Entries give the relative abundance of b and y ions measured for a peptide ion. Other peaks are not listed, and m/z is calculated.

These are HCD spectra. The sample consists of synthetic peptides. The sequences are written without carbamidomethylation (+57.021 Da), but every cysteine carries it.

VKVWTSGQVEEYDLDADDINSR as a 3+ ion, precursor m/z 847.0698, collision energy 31
175.119 [781] "y1"
228.171 [1094] "b2"
262.151 [469] "y2"
327.239 [469] "b3"
376.194 [1719] "y3"
489.278 [2656] "y4"
509.744 [312] "y9^2"
513.318 [781] "b4"
557.798 [469] "b10^2"
604.305 [3281] "y5"
614.366 [469] "b5"
622.320 [469] "b11^2"
701.398 [312] "b6"
703.851 [312] "b12^2"
719.332 [4375] "y6"
761.365 [469] "b13^2"
790.369 [6094] "y7"
886.478 [2031] "b8"
905.396 [10000] "y8"
985.547 [1875] "b9"
1018.480 [3750] "y9"
1114.589 [1094] "b10"
1133.507 [4062] "y10"
1243.632 [1562] "b11"
1296.570 [1562] "y11"
1406.695 [312] "b12"
1425.613 [781] "y12"
1521.722 [781] "b13"
1554.655 [469] "y13"

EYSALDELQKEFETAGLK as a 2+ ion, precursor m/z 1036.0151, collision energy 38
147.113 [9648] "y1"
260.197 [3860] "y2"
293.113 [8599] "b2"
317.218 [9824] "y3"
380.145 [6143] "b3"
388.255 [6665] "y4"
451.182 [2808] "b4"
489.303 [10000] "y5"
511.779 [351] "y9^2"
564.266 [1228] "b5"
618.346 [3333] "y6"
679.293 [1228] "b6"
727.346 [526] "b12^2"
754.386 [351] "y13^2"
765.414 [7192] "y7"
808.336 [1053] "b7"
894.457 [7544] "y8"
1022.552 [7017] "y9"
1150.610 [2983] "y10"
1263.694 [2456] "y11"
1306.616 [526] "b11"
1392.737 [1404] "y12"
1507.764 [2106] "y13"

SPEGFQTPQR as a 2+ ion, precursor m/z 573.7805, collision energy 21
175.119 [1100] "y1"
185.092 [3999] "b2"
303.178 [200] "y2"
314.135 [4900] "b3"
371.156 [2400] "b4"
388.706 [200] "y6^2"
400.230 [7598] "y3"
481.738 [3799] "y8^2"
501.278 [6299] "y4"
518.225 [3501] "b5"
530.265 [10000] "y9^2"
629.337 [6899] "y5"
646.283 [3101] "b6"
747.331 [2900] "b7"
776.405 [3401] "y6"
833.426 [8799] "y7"
962.469 [5400] "y8"
972.442 [800] "b9"
1059.522 [100] "y9"

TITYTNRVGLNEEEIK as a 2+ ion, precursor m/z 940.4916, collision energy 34
147.113 [9199] "y1"
215.139 [9302] "b2"
260.197 [8999] "y2"
316.187 [3701] "b3"
389.239 [1899] "y3"
518.282 [1899] "y4"
580.298 [400] "b5"
647.325 [1000] "y5"
681.854 [600] "b12^2"
701.370 [600] "y12^2"
746.376 [500] "b13^2"
761.368 [1500] "y6"
782.902 [1200] "y13^2"
810.897 [400] "b14^2"
833.426 [3799] "y14^2"
850.442 [3799] "b7"
874.452 [500] "y7"
889.968 [400] "y15^2"
931.473 [3501] "y8"
949.510 [2200] "b8"
1006.532 [1300] "b9"
1030.542 [1100] "y9"
1119.616 [2400] "b10"
1186.643 [600] "y10"
1233.659 [2100] "b11"
1300.686 [1100] "y11"
1362.701 [3000] "b12"
1401.733 [2200] "y12"
1491.744 [4199] "b13"
1564.797 [1700] "y13"
1620.786 [10000] "b14"
1665.844 [4199] "y14"
1733.870 [1000] "b15"

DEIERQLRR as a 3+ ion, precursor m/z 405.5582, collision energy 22
175.119 [3999] "y1"
245.077 [6401] "b2"
358.161 [1200] "b3"
364.736 [6802] "y5^2"
429.257 [3601] "y6^2"
485.799 [10000] "y7^2"
520.778 [5200] "b8^2"
550.320 [1600] "y8^2"

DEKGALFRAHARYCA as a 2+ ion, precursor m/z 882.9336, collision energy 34
250.086 [1000] "y2"
413.149 [333] "y3"
430.193 [667] "b4"
501.230 [667] "b5"
569.250 [667] "y4"
598.812 [333] "b11^2"
640.287 [1000] "y5"
668.341 [1666] "y11^2"
676.863 [1333] "b12^2"
696.851 [667] "y12^2"
758.394 [667] "b13^2"
760.899 [5332] "y13^2"
777.346 [1000] "y6"
825.420 [10000] "y14^2"
838.410 [333] "b14^2"
848.383 [1666] "y7"
917.484 [333] "b8"

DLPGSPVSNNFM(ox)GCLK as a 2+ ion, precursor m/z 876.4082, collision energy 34
147.113 [5625] "y1"
229.118 [3438] "b2"
260.197 [4062] "y2"
326.171 [781] "b3"
383.193 [1875] "b4"
420.228 [3594] "y3"
470.225 [2031] "b5"
477.249 [8281] "y4"
543.739 [312] "y9^2"
624.284 [4531] "y5"
641.800 [9219] "y11^2"
685.316 [1562] "y12^2"
713.826 [312] "y13^2"
762.353 [10000] "y14^2"
771.353 [3125] "y6"
885.396 [3125] "y7"
999.439 [2812] "y8"
1086.471 [9844] "y9"
1185.539 [1719] "y10"
1282.592 [5469] "y11"
1426.645 [625] "y13"

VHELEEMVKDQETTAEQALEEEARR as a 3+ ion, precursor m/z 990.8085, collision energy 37
175.119 [2900] "y1"
237.135 [10000] "b2"
330.675 [200] "y5^2"
366.177 [7202] "b3"
402.257 [1000] "y3"
479.261 [700] "b4"
531.300 [500] "y4"
551.286 [800] "y9^2"
608.304 [600] "b5"
615.807 [300] "y10^2"
651.326 [200] "y11^2"
660.342 [600] "y5"
737.346 [1100] "b6"
752.374 [600] "y13^2"
789.385 [300] "y6"
816.895 [200] "y14^2"
868.387 [1000] "b7"
880.924 [4399] "y15^2"
902.469 [500] "y7"
938.438 [1600] "y16^2"
967.455 [400] "b8"
973.506 [700] "y8"
1002.485 [1801] "y17^2"
1052.019 [1400] "y18^2"
1101.565 [600] "y9"
1117.540 [1899] "y19^2"
1182.061 [1801] "y20^2"
1246.582 [1899] "y21^2"
1301.644 [300] "y11"
1303.124 [2500] "y22^2"
1367.645 [2600] "y23^2"
1402.692 [200] "y12"
1760.841 [400] "y15"

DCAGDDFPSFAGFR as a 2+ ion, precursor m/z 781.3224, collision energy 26
175.119 [300] "y1"
276.065 [2700] "b2"
322.187 [100] "y2"
347.102 [1000] "b3"
379.209 [1000] "y3"
404.123 [700] "b4"
450.246 [1000] "y4"
519.150 [800] "b5"
597.314 [400] "y5"
634.177 [700] "b6"
643.794 [200] "y12^2"
684.346 [600] "y6"
723.809 [100] "y13^2"
781.246 [900] "b7"
781.399 [10000] "y7"
928.468 [2100] "y8"
1043.495 [1600] "y9"
1158.521 [900] "y10"
1215.543 [2900] "y11"
1286.580 [2000] "y12"

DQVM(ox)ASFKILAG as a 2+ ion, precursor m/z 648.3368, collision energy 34
147.076 [1801] "y2"
244.093 [10000] "b2"
260.160 [600] "y3"
343.161 [2400] "b3"
373.245 [100] "y4"
462.218 [400] "b8^2"
477.260 [200] "y9^2"
490.197 [900] "b4"
501.340 [700] "y5"
518.760 [200] "b9^2"
526.794 [100] "y10^2"
561.234 [700] "b5"
648.266 [400] "b6"
735.440 [600] "y7"
795.334 [500] "b7"
806.477 [900] "y8"
923.429 [500] "b8"
953.512 [900] "y9"
1036.513 [1600] "b9"
1052.581 [400] "y10"
1149.597 [300] "b10"

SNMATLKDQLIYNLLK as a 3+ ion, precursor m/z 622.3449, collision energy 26
147.113 [1100] "y1"
187.144 [300] "y3^2"
202.082 [6499] "b2"
260.197 [300] "y2"
333.123 [1500] "b3"
373.281 [300] "y3"
382.239 [200] "y6^2"
404.160 [300] "b4"
495.240 [200] "b9^2"
551.782 [400] "b10^2"
624.372 [1600] "y10^2"
650.387 [4299] "y5"
680.914 [2200] "y11^2"
731.437 [7202] "y12^2"
763.471 [3401] "y6"
766.956 [10000] "y13^2"
832.476 [7700] "y14^2"
876.555 [1100] "y7"
989.472 [400] "b9"
1004.614 [300] "y8"
1119.641 [1300] "y9"
1247.736 [300] "y10"

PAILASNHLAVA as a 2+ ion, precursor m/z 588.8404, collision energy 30
169.097 [10000] "b2"
189.123 [1000] "y2"
260.160 [100] "y3"
282.181 [6899] "b3"
373.245 [100] "y4"
395.265 [1400] "b4"
402.722 [5200] "b8^2"
459.264 [4199] "b9^2"
466.302 [700] "b5"
494.782 [6602] "b10^2"
510.303 [400] "y5"
544.317 [900] "b11^2"
553.334 [100] "b6"
624.346 [200] "y6"
667.377 [400] "b7"
711.378 [800] "y7"
782.416 [2000] "y8"
804.436 [1300] "b8"
895.500 [2100] "y9"
917.520 [400] "b9"
988.557 [1000] "b10"
1008.584 [1300] "y10"
1079.621 [700] "y11"

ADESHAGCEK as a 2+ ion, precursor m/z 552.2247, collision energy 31
147.113 [3899] "y1"
187.071 [4399] "b2"
276.155 [1700] "y2"
316.114 [2100] "b3"
351.155 [3601] "y6^2"
394.671 [6201] "y7^2"
459.193 [9199] "y8^2"
493.208 [6001] "y4"
516.706 [5698] "y9^2"
540.205 [2500] "b5"
564.245 [10000] "y5"
611.242 [3501] "b6"
701.304 [5898] "y6"
788.336 [5200] "y7"
917.378 [2100] "y8"
957.337 [2800] "b9"

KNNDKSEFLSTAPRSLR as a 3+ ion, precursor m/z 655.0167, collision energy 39
175.119 [9834] "y1"
243.145 [847] "b2"
288.203 [847] "y2"
314.698 [678] "y5^2"
350.217 [339] "y6^2"
375.235 [1187] "y3"
400.741 [339] "y7^2"
444.257 [1526] "y8^2"
472.215 [1187] "b4"
500.799 [1695] "y9^2"
574.333 [4069] "y10^2"
600.310 [509] "b5"
628.389 [1017] "y5"
638.854 [2883] "y11^2"
682.370 [10000] "y12^2"
687.342 [339] "b6"
699.426 [509] "y6"
746.418 [6275] "y13^2"
800.474 [509] "y7"
803.931 [2204] "y14^2"
860.952 [2374] "y15^2"
887.506 [1017] "y8"
917.974 [2543] "y16^2"
1000.590 [339] "y9"
1147.658 [509] "y10"